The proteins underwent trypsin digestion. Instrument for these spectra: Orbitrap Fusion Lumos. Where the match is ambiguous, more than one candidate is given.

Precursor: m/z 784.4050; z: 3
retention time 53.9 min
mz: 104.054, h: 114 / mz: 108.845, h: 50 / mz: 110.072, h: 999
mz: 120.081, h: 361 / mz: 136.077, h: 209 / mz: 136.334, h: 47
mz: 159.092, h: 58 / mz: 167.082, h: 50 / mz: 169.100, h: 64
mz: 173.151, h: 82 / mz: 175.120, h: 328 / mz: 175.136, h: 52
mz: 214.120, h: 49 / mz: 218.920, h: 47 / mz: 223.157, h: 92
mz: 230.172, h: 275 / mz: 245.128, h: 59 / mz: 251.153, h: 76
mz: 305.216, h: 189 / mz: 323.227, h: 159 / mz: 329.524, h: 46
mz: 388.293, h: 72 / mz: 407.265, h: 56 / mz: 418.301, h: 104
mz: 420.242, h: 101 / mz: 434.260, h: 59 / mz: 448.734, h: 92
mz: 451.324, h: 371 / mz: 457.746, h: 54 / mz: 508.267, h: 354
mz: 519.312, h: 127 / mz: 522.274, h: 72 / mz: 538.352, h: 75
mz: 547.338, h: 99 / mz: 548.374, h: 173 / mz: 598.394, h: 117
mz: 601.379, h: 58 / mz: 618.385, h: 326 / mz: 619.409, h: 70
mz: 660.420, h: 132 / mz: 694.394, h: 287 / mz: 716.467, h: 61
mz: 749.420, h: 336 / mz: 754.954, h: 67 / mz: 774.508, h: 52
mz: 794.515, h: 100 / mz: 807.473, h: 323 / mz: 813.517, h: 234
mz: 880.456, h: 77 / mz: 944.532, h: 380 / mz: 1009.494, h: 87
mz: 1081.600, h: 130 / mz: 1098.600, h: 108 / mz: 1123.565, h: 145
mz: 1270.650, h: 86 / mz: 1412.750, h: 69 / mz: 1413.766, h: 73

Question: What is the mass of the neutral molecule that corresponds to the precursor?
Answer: Evaluating 3 × (m/z − 1.00728) gives 2350.193 Da.

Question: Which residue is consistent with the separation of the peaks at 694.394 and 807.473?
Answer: A difference of 113.079 is observed; it matches leucine or isoleucine (L/I), residue mass 113.084.

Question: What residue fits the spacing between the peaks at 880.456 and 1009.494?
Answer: Observed difference: 129.038. Matching residue: glutamate (E). Residue mass: 129.043.

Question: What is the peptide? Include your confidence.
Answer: (+304.21)-DVVMMENFHHIFATLSR, 99%

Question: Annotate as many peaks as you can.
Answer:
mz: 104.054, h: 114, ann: immonium M / mz: 108.845, h: 50, ann: unknown / mz: 110.072, h: 999, ann: immonium H
mz: 120.081, h: 361, ann: immonium F / mz: 136.077, h: 209, ann: unknown / mz: 136.334, h: 47, ann: unknown
mz: 159.092, h: 58, ann: unknown / mz: 167.082, h: 50, ann: unknown / mz: 169.100, h: 64, ann: unknown
mz: 173.151, h: 82, ann: unknown / mz: 175.120, h: 328, ann: y1 / mz: 175.136, h: 52, ann: unknown
mz: 214.120, h: 49, ann: unknown / mz: 218.920, h: 47, ann: unknown / mz: 223.157, h: 92, ann: int(HI-CO)
mz: 230.172, h: 275, ann: unknown / mz: 245.128, h: 59, ann: y2-NH3 / mz: 251.153, h: 76, ann: int(HI)
mz: 305.216, h: 189, ann: tag ion / mz: 323.227, h: 159, ann: unknown / mz: 329.524, h: 46, ann: unknown
mz: 388.293, h: 72, ann: unknown / mz: 407.265, h: 56, ann: unknown / mz: 418.301, h: 104, ann: unknown
mz: 420.242, h: 101, ann: b1 / mz: 434.260, h: 59, ann: unknown / mz: 448.734, h: 92, ann: unknown
mz: 451.324, h: 371, ann: unknown / mz: 457.746, h: 54, ann: unknown / mz: 508.267, h: 354, ann: unknown
mz: 519.312, h: 127, ann: b2 / mz: 522.274, h: 72, ann: unknown / mz: 538.352, h: 75, ann: unknown
mz: 547.338, h: 99, ann: unknown / mz: 548.374, h: 173, ann: unknown / mz: 598.394, h: 117, ann: unknown
mz: 601.379, h: 58, ann: unknown / mz: 618.385, h: 326, ann: b3 / mz: 619.409, h: 70, ann: unknown
mz: 660.420, h: 132, ann: unknown / mz: 694.394, h: 287, ann: y6 / mz: 716.467, h: 61, ann: unknown
mz: 749.420, h: 336, ann: b4 / mz: 754.954, h: 67, ann: unknown / mz: 774.508, h: 52, ann: unknown
mz: 794.515, h: 100, ann: unknown / mz: 807.473, h: 323, ann: y7 / mz: 813.517, h: 234, ann: unknown
mz: 880.456, h: 77, ann: b5 / mz: 944.532, h: 380, ann: y8 / mz: 1009.494, h: 87, ann: b6
mz: 1081.600, h: 130, ann: y9 / mz: 1098.600, h: 108, ann: unknown / mz: 1123.565, h: 145, ann: b7
mz: 1270.650, h: 86, ann: unknown / mz: 1412.750, h: 69, ann: unknown / mz: 1413.766, h: 73, ann: unknown

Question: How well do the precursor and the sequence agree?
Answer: The theoretical value, m/z 784.4035, yields a relative error of +1.9 ppm.

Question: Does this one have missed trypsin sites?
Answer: None were missed.

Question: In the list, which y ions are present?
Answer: y1, y6, y7, y8 and y9.